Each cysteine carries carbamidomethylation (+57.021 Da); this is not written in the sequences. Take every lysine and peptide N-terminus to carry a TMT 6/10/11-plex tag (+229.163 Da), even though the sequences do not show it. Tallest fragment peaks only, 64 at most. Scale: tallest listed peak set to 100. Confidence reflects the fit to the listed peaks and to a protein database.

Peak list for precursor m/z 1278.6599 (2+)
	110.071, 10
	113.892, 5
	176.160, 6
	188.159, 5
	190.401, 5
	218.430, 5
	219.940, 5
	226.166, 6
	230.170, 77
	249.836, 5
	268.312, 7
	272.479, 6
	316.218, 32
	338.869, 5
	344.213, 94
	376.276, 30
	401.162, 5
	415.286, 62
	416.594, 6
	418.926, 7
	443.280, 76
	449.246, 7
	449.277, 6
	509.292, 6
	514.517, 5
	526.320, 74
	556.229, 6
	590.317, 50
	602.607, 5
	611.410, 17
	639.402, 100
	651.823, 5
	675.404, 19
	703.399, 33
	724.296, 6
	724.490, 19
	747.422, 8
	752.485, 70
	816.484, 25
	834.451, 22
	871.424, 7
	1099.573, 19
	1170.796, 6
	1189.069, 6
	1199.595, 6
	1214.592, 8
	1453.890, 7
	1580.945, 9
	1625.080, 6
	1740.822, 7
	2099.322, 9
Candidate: NVM(ox)LLPVGSADDGAHSQNEK, 0.99
PTMs: oxidation on M3 | Precursor mass error: -0.1 ppm | Explained intensity: 79% | Backbone bonds with an ion: 10 of 19 | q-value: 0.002 | Source protein: Cytosolic non-specific dipeptidase (Cndp2, Q9D1A2) | Location: 431-450 | Organism: Mus musculus | Measured neutral mass: 2555.305 Da | Order taken from the database: P6-D11, G13-H15, Q17-E19
Ion assignments: imm(H) (110.071), tag ion (230.170), a1 (316.218), b1 (344.213), y1 (376.276), a2 (415.286), b2 (443.280), b3-CH4SO (526.320), b3 (590.317), b4-CH4SO (639.402), a4 (675.404), b4 (703.399), y4 (747.422), b5-CH4SO (752.485), b5 (816.484), y5 (834.451), y8 (1099.573), y9 (1214.592), y15 (1740.822)

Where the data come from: Sample organism: Mus musculus. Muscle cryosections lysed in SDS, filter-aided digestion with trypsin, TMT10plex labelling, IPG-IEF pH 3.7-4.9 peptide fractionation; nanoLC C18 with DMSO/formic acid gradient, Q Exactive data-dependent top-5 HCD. The sample: strain: C57BL/6 background; material: tibialis anterior muscle; health: mixed: healthy and Duchenne muscular dystrophy models; multiplexed genotypes: wild type, mdx, mdx52 (3 mice each); fraction: IEF fraction 51. Protease used: trypsin. Setup: Q Exactive, HCD.